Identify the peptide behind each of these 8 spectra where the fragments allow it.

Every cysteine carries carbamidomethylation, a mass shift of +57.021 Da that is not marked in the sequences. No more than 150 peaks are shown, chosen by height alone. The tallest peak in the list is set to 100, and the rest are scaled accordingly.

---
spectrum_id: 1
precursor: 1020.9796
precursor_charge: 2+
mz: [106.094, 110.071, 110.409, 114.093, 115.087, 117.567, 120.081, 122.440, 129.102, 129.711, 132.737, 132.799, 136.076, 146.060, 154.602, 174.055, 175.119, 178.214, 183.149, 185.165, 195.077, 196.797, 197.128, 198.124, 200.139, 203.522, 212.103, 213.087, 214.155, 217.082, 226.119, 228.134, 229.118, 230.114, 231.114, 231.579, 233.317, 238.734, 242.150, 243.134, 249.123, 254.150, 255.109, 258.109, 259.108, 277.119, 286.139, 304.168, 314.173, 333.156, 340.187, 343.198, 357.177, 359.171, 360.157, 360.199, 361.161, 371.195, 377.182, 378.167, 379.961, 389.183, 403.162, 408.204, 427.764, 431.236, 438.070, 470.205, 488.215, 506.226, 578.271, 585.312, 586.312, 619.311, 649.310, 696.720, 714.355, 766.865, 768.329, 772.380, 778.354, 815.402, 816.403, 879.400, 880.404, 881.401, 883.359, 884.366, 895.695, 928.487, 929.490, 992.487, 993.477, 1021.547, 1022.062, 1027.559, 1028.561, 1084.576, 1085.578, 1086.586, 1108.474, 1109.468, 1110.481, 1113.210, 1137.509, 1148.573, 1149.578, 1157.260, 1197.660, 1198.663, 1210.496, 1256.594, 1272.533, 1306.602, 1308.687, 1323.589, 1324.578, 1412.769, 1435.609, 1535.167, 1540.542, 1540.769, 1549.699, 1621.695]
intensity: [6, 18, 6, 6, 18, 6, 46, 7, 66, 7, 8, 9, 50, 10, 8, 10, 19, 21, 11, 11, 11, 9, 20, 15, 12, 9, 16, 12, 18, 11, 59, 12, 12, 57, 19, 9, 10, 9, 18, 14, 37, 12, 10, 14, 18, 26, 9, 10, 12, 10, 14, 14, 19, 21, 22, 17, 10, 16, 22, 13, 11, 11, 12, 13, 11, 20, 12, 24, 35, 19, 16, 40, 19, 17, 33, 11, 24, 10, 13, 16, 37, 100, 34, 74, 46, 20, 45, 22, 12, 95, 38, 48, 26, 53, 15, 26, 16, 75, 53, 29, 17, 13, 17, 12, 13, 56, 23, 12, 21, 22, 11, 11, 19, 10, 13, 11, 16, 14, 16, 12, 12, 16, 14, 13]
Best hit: (pyro)-EIW(ox)GS(ph)QLGVITEAM(ox)ANAR selected as M+1 (good)
Fragment matches: 175.119 [y1], 360.199 [y3], 431.236 [y4], 578.271 [y5], 649.310 [y6], 778.354 [y7], 879.400 [y8], 992.487 [y9], 1148.573 [y11], 585.312 [y6-CH4SO], 714.355 [y7-CH4SO], 815.402 [y8-CH4SO], 928.487 [y9-CH4SO], 1027.559 [y10-CH4SO], 1084.576 [y11-CH4SO], 1197.660 [y12-CH4SO], 197.128 [a2], 586.312 [y6-CH4SO+i], 816.403 [y8-CH4SO+i], 880.404 [y8+i], 881.401 [y8+2i], 929.490 [y9-CH4SO+i], 993.477 [y9+i], 1028.561 [y10-CH4SO+i], 1085.578 [y11-CH4SO+i], 1086.586 [y11-CH4SO+2i], 1149.578 [y11+i], 1198.663 [y12-CH4SO+i]

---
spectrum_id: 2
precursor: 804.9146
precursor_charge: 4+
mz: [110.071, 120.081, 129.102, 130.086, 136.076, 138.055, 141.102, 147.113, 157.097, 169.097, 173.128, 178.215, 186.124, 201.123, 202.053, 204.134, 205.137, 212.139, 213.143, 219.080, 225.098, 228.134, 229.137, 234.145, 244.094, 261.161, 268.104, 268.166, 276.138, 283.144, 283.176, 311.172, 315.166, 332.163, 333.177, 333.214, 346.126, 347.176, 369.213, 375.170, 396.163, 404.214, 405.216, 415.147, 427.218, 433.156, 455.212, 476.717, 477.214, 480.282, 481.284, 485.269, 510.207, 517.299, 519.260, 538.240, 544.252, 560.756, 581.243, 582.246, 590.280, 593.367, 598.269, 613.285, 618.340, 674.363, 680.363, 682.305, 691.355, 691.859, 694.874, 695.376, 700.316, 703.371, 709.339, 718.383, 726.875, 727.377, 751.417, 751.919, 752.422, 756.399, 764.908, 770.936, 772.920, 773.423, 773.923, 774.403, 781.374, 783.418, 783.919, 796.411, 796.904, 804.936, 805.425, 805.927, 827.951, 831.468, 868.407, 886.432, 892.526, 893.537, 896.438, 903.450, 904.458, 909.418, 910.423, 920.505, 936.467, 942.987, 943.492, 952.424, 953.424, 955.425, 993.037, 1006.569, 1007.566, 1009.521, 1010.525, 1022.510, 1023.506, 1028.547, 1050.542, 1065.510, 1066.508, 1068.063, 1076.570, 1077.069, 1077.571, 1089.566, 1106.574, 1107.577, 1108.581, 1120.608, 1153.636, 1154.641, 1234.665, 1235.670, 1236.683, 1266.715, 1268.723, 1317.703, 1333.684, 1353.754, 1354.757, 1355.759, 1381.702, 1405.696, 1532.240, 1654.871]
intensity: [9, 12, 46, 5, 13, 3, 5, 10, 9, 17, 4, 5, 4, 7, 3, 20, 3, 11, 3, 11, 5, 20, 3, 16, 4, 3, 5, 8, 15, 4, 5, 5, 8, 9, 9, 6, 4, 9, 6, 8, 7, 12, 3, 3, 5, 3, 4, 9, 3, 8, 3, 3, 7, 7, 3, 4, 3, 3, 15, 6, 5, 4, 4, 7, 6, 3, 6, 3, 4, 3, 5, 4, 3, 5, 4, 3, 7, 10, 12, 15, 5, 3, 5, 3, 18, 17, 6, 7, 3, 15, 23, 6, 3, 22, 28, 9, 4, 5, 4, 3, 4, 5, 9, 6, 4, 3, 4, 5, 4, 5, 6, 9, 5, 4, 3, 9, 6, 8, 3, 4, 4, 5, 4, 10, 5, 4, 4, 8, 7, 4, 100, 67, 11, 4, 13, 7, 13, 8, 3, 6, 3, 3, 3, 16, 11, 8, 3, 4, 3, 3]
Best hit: (ac)-SHQN(deam)AKQDLPAVTEDSVSLFNGNKIFVSK (tentative); (ac)-SHQ(deam)NAKQDLPAVTEDSVSLFNGNKIFVSK (speculative)
Same sequence; the site is what is uncertain.
Fragment matches (first sequence): 147.113 [y1], 234.145 [y2], 333.214 [y3], 480.282 [y4], 593.367 [y5], 892.526 [y8], 1006.569 [y9], 1153.636 [y10], 1266.715 [y11], 1353.754 [y12], 1654.871 [y15], 827.951 [y15²⁺], 942.987 [y17²⁺], 1076.570 [y20²⁺], 709.339 [b6], 952.424 [b8], 476.717 [b8²⁺], 1065.510 [b9], 129.102 [y1-H2O], 130.086 [y1-NH3], 1068.063 [y20-NH3²⁺], 1023.506 [b19-H2O²⁺], 268.166 [internal PAV], 315.166 [internal N(deam)AK], 346.126 [internal TED], 369.213 [internal PAVT], 433.156 [internal TEDS], 485.269 [internal KQDL], 613.285 [internal PAVTED], 110.071 [H immonium], 120.081 [F immonium], 477.214 [b8²⁺+i], 481.284 [y4+i], 893.537 [y8+i], 943.492 [y17²⁺+i], 953.424 [b8+i], 1007.566 [y9+i], 1066.508 [b9+i], 1077.069 [y20²⁺+i], 1077.571 [y20²⁺+2i], 1154.641 [y10+i], 1354.757 [y12+i], 1355.759 [y12+2i]

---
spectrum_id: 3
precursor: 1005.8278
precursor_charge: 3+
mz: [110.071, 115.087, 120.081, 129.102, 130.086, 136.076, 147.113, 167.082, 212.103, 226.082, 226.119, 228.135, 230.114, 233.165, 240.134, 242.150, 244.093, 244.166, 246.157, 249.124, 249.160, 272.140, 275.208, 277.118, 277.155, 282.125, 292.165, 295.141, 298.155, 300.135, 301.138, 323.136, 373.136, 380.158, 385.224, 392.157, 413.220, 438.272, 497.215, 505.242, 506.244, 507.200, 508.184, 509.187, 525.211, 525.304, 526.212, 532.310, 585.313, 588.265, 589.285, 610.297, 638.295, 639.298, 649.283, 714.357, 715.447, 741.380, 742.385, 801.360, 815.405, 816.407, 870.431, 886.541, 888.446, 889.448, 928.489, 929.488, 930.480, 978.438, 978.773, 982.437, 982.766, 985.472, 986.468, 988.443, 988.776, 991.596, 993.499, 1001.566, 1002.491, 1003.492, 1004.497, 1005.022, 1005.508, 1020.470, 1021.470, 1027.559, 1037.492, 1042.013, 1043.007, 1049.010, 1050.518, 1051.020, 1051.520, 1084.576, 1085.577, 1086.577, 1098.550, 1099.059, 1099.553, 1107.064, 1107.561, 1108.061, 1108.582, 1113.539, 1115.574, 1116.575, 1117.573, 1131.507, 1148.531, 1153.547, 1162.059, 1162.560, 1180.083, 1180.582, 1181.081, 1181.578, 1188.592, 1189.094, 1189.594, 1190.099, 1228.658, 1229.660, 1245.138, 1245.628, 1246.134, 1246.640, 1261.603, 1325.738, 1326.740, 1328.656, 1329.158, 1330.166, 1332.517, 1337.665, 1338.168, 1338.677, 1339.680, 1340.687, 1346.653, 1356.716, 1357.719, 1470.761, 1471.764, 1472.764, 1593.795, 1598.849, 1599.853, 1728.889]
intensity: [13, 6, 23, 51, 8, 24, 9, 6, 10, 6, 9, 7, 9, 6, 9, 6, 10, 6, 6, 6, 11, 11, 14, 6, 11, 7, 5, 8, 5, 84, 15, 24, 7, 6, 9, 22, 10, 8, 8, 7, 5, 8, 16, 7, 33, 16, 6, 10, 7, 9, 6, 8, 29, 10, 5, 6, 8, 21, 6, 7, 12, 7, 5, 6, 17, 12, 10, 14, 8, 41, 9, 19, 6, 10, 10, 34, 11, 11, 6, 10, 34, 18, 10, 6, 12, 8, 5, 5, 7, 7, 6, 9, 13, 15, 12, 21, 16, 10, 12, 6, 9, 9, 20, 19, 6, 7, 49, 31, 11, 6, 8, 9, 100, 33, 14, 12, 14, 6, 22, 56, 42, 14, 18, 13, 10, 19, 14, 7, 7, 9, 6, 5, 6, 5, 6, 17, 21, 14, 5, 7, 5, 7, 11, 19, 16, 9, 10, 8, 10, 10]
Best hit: none found

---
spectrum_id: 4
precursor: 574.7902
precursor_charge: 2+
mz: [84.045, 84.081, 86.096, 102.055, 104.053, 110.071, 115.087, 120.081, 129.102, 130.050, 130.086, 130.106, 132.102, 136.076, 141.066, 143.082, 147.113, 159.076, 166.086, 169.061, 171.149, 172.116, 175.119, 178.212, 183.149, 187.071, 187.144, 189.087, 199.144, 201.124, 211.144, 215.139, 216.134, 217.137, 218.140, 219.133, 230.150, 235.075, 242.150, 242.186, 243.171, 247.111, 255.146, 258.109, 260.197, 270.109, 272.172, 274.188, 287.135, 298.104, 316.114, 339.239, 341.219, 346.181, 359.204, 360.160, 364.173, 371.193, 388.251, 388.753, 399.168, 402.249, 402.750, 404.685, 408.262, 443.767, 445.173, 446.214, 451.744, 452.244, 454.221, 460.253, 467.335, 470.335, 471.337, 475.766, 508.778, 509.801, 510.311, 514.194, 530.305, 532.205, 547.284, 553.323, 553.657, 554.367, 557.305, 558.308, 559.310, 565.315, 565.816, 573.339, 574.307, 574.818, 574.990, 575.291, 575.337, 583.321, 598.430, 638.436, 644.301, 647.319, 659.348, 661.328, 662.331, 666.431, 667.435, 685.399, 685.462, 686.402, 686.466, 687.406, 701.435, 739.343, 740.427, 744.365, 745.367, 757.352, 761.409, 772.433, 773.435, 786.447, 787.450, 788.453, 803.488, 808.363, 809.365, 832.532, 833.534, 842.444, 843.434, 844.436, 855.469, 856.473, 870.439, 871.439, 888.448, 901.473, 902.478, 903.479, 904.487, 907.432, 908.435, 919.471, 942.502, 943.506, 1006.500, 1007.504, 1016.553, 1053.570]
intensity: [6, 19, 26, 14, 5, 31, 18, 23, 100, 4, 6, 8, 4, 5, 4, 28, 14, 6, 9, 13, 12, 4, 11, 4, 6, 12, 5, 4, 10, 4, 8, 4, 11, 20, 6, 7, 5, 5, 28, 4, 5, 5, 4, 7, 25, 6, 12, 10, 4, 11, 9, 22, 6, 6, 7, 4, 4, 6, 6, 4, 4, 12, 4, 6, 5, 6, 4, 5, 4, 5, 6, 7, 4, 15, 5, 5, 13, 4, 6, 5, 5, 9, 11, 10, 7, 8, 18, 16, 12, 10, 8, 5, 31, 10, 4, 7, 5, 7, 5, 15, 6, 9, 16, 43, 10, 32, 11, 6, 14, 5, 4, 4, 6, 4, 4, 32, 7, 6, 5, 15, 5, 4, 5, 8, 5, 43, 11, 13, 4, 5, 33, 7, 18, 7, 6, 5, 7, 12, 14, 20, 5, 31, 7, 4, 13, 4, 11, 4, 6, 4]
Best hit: (ac)-VVVM(ox)NSTSPR selected as M+1 (good)
Fragment matches: 175.119 [y1], 272.172 [y2], 359.204 [y3], 460.253 [y4], 547.284 [y5], 661.328 [y6], 808.363 [y7], 404.685 [y7²⁺], 907.432 [y8], 454.221 [y8²⁺], 1006.500 [y9], 255.146 [y2-NH3], 644.301 [y6-NH3], 744.365 [y7-CH4SO], 843.434 [y8-CH4SO], 942.502 [y9-CH4SO], 104.053 [M immonium], 662.331 [y6+i], 745.367 [y7-CH4SO+i], 809.365 [y7+i], 844.436 [y8-CH4SO+i], 908.435 [y8+i], 943.506 [y9-CH4SO+i], 1007.504 [y9+i]

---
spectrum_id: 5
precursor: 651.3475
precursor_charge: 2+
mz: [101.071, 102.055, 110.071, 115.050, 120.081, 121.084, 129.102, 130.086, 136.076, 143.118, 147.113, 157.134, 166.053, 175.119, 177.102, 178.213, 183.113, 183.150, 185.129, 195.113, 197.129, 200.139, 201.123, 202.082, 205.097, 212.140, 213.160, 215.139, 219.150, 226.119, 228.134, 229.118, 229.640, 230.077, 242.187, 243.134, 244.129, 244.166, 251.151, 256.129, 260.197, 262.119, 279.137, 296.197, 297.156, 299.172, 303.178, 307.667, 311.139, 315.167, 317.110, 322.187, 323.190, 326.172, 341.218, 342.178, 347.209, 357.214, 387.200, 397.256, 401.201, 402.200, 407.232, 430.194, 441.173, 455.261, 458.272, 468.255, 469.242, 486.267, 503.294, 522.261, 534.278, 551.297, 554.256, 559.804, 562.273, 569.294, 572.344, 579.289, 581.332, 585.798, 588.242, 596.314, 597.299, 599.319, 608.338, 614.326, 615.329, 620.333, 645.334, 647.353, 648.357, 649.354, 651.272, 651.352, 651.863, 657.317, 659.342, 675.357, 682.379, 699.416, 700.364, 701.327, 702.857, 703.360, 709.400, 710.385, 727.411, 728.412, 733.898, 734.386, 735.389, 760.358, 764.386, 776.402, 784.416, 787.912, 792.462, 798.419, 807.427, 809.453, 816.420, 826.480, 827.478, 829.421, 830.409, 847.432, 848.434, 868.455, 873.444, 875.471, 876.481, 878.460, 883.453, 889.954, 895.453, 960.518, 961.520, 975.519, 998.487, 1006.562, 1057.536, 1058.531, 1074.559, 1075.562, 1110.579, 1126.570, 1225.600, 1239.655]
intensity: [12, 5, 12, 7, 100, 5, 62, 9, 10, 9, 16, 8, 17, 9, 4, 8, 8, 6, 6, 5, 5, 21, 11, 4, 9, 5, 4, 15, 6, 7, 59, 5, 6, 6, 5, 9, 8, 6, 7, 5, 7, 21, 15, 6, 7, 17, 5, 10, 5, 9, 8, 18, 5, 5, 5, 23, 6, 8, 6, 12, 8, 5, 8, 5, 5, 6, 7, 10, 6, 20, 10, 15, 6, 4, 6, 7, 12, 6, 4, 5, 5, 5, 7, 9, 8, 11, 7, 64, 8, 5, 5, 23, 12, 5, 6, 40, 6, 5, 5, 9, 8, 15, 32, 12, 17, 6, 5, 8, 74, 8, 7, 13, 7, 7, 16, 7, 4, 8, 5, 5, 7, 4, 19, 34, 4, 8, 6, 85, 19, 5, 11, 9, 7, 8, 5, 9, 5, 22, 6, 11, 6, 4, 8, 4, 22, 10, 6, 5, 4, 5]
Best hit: (ac)-ALNIFTSN(deam)HLK selected as M+1 (good)
Fragment matches: 147.113 [y1], 260.197 [y2], 397.256 [y3], 599.319 [y5], 700.364 [y6], 847.432 [y7], 960.518 [y8], 1074.559 [y9], 129.102 [y1-H2O], 130.086 [y1-NH3], 242.187 [y2-H2O], 829.421 [y7-H2O], 830.409 [y7-NH3], 1057.536 [y9-NH3], 341.218 [internal LNI], 441.173 [internal TSN(deam)H], 110.071 [H immonium], 120.081 [F immonium], 121.084 [F immonium+i], 848.434 [y7+i], 961.520 [y8+i], 1058.531 [y9-NH3+i], 1075.562 [y9+i]

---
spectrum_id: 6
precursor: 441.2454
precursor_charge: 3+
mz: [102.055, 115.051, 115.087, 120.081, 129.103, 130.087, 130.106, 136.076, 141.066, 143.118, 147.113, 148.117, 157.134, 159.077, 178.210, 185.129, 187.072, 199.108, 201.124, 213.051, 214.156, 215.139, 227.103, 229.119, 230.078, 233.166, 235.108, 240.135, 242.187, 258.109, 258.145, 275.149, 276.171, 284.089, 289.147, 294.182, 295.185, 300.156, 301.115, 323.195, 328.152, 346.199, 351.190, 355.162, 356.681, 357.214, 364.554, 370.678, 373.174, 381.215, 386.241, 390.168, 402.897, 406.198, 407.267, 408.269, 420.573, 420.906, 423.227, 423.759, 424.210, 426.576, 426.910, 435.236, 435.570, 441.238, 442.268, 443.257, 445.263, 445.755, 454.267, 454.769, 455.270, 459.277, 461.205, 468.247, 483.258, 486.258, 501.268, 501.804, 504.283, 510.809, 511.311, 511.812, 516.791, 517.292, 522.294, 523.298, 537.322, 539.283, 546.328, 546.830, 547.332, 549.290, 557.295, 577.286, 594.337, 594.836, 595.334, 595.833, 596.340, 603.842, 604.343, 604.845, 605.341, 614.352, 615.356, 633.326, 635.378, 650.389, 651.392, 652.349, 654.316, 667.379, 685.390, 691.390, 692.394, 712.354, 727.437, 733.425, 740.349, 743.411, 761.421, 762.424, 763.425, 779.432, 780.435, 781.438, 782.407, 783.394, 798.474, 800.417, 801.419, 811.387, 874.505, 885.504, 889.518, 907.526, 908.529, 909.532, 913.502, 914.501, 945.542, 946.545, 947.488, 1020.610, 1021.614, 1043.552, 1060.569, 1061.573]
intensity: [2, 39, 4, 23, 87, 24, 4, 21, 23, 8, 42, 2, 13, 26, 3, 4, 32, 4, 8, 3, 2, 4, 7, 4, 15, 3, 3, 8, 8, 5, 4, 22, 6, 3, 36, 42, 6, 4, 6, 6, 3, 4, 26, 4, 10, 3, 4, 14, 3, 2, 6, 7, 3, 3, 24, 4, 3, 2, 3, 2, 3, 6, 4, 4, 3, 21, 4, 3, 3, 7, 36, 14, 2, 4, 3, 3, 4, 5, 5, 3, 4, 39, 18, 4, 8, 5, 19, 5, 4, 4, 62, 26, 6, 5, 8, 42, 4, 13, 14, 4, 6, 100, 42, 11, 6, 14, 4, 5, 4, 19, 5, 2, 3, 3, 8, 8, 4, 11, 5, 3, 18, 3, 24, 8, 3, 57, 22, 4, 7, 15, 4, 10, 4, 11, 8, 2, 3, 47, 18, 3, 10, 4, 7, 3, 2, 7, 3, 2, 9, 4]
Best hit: (ac)-ADALKEKDIFK selected as M+2 (good)
Fragment matches: 147.113 [y1], 294.182 [y2], 407.267 [y3], 522.294 [y4], 650.389 [y5], 779.432 [y6], 907.526 [y7], 454.267 [y7²⁺], 1020.610 [y8], 510.809 [y8²⁺], 546.328 [y9²⁺], 364.554 [y9³⁺], 603.842 [y10²⁺], 402.897 [y10³⁺], 129.103 [y1-H2O], 130.087 [y1-NH3], 276.171 [y2-H2O], 504.283 [y4-H2O], 761.421 [y6-H2O], 381.215 [y6-H2O²⁺], 889.518 [y7-H2O], 445.263 [y7-H2O²⁺], 445.755 [y7-NH3²⁺], 501.804 [y8-H2O²⁺], 537.322 [y9-H2O²⁺], 594.836 [y10-H2O²⁺], 595.334 [y10-NH3²⁺], 157.134 [internal AL-CO], 159.077 [internal DA-CO], 185.129 [internal AL], 187.072 [internal DA], 201.124 [internal DI-CO], 229.119 [internal DI], 240.135 [internal KE-H2O], 242.187 [internal LK], 258.145 [internal KE], 300.156 [internal DAL], 355.162 [internal EKD-H2O], 357.214 [internal KDI], 373.174 [internal EKD], 386.241 [internal KEK], 442.268 [internal ALKE], 486.258 [internal EKDI], 501.268 [internal KEKD], 102.055 [E immonium], 120.081 [F immonium], 130.106 [y1-H2O+i], 148.117 [y1+i], 295.185 [y2+i], 408.269 [y3+i], 454.769 [y7²⁺+i], 455.270 [y7²⁺+2i], 511.311 [y8²⁺+i], 511.812 [y8²⁺+2i], 523.298 [y4+i], 546.830 [y9²⁺+i], 547.332 [y9²⁺+2i], 595.833 [y10-NH3²⁺+i], 596.340 [y10-NH3²⁺+2i], 604.343 [y10²⁺+i], 604.845 [y10²⁺+2i], 605.341 [y10²⁺+3i], 651.392 [y5+i], 762.424 [y6-H2O+i], 763.425 [y6-H2O+2i], 780.435 [y6+i], 781.438 [y6+2i], 908.529 [y7+i], 909.532 [y7+2i], 1021.614 [y8+i]

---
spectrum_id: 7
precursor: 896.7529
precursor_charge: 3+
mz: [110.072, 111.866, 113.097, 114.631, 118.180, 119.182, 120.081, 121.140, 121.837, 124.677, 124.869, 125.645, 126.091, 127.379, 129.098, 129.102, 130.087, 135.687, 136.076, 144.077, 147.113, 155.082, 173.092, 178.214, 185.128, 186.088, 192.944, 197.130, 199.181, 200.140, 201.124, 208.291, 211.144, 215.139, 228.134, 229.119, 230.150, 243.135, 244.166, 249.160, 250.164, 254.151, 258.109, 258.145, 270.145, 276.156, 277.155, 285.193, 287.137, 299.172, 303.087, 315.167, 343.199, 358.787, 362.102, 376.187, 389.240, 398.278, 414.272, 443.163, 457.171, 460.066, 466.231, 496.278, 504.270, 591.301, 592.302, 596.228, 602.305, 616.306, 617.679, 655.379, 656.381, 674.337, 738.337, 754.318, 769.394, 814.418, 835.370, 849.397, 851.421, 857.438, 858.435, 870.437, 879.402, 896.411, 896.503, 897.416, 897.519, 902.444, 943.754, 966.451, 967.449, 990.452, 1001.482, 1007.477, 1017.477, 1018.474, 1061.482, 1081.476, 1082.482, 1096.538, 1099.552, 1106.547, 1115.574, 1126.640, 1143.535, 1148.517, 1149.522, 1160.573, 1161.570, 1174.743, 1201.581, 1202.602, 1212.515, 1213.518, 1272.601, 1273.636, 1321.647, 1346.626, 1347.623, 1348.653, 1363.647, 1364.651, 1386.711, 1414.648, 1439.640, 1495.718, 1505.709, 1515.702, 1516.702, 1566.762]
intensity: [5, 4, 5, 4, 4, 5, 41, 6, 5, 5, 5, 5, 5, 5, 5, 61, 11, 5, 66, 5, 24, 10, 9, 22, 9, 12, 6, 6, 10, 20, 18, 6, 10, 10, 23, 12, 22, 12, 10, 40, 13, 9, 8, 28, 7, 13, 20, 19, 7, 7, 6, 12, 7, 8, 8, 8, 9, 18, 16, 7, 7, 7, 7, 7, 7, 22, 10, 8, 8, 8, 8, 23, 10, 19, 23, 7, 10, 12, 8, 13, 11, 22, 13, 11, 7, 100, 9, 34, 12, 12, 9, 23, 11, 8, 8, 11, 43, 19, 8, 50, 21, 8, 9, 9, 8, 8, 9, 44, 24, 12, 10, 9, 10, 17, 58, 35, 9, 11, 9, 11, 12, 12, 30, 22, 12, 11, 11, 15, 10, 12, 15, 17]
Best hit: (ac)-KLIDTAGDYGTANIMDDIM(ox)SDLEK selected as M+1 (fair); (ac)-KLIDTAGDYGTAN(deam)IMDDIM(ox)SDLEK (speculative)
Deamidation and a 13C precursor both add about 1 Da.
Fragment matches (first sequence): 147.113 [y1], 276.156 [y2], 389.240 [y3], 504.270 [y4], 591.301 [y5], 738.337 [y6], 851.421 [y7], 966.451 [y8], 1081.476 [y9], 1212.515 [y10], 1439.640 [y12], 129.102 [y1-H2O], 130.087 [y1-NH3], 258.145 [y2-H2O], 674.337 [y6-CH4SO], 902.444 [y8-CH4SO], 1017.477 [y9-CH4SO], 1148.517 [y10-CH4SO], 616.306 [b12-NH3²⁺], 896.411 [p³⁺], 287.137 [internal TAN], 299.172 [internal ANI], 362.102 [internal MDD], 136.076 [Y immonium], 592.302 [y5+i], 967.449 [y8+i], 1018.474 [y9-CH4SO+i], 1082.482 [y9+i], 1149.522 [y10-CH4SO+i], 1213.518 [y10+i]

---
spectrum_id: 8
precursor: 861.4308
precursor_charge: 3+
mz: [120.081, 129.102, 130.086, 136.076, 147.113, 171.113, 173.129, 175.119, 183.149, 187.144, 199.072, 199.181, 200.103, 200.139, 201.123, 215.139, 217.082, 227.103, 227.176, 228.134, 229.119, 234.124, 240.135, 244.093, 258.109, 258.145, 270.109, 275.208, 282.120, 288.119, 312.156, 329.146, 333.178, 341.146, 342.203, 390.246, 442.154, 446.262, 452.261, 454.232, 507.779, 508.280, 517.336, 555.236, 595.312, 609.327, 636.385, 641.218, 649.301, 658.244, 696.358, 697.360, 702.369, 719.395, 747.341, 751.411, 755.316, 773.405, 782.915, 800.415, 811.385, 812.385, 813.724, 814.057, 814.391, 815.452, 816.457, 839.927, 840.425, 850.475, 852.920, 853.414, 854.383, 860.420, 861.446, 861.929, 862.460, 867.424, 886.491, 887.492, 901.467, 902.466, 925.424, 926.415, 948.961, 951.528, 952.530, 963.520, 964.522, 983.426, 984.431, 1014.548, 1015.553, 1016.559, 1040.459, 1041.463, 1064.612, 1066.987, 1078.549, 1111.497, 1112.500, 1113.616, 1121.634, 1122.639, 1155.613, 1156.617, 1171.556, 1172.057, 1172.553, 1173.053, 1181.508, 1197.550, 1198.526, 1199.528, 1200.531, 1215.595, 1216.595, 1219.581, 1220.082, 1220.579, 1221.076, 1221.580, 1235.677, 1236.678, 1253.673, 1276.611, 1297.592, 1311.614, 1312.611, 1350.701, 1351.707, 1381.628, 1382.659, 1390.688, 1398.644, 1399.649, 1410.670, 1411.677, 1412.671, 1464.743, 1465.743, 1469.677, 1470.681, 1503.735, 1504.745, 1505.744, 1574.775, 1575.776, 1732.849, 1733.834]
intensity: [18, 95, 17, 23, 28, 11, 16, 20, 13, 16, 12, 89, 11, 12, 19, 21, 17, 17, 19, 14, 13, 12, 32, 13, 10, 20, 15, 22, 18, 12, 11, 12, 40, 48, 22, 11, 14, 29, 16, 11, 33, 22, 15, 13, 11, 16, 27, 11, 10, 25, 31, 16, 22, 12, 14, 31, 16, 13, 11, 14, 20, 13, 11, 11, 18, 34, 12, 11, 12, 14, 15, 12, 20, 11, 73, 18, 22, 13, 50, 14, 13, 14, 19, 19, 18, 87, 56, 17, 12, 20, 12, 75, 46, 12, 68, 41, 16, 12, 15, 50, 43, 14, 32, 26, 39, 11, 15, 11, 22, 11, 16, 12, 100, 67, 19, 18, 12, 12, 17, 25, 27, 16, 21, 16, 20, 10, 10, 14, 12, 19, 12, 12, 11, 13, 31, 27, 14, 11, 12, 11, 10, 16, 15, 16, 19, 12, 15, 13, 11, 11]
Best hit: ITTKEEIAQVASISANN(deam)DSYIGEK (tentative); ITTKEEIAQVASISAN(deam)NDSYIGEK (tentative)
Same sequence; the site is what is uncertain.
Fragment matches (first sequence): 147.113 [y1], 333.178 [y3], 446.262 [y4], 609.327 [y5], 696.358 [y6], 811.385 [y7], 926.415 [y8], 1040.459 [y9], 1111.497 [y10], 1198.526 [y11], 1311.614 [y12], 1398.644 [y13], 1469.677 [y14], 215.139 [b2], 702.369 [b6], 815.452 [b7], 886.491 [b8], 1014.548 [b9], 507.779 [b9²⁺], 1113.616 [b10], 129.102 [y1-H2O], 130.086 [y1-NH3], 258.145 [y2-H2O], 1181.508 [y11-NH3], 1253.673 [b12-H2O], 187.144 [a2], 861.446 [p³⁺], 136.076 [Y immonium], 508.280 [b9²⁺+i], 697.360 [y6+i], 812.385 [y7+i], 816.457 [b7+i], 887.492 [b8+i], 1015.553 [b9+i], 1016.559 [b9+2i], 1041.463 [y9+i], 1112.500 [y10+i], 1199.528 [y11+i], 1200.531 [y11+2i], 1312.611 [y12+i], 1399.649 [y13+i], 1470.681 [y14+i]

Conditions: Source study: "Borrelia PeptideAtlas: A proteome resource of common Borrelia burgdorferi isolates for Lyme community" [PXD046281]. organism=Borreliella burgdorferi.